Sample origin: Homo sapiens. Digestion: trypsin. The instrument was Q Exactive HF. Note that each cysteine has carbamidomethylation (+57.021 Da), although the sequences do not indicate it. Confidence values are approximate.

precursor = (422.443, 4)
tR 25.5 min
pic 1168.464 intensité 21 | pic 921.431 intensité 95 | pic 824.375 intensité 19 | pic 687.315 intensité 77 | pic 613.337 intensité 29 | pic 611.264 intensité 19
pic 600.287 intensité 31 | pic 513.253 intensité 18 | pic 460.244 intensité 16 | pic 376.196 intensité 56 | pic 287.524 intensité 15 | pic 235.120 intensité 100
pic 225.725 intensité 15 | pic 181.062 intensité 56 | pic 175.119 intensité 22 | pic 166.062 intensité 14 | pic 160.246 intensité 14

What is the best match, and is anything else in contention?
QCGPSVHPHSSHSNR (firm, 99%)

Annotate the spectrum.
ion	m/z
y1	175.119
internal HP	235.120
y3	376.196
y4	513.253
y5	600.287
b6-H2O	611.264
y6	687.315
y7	824.375
y8	921.431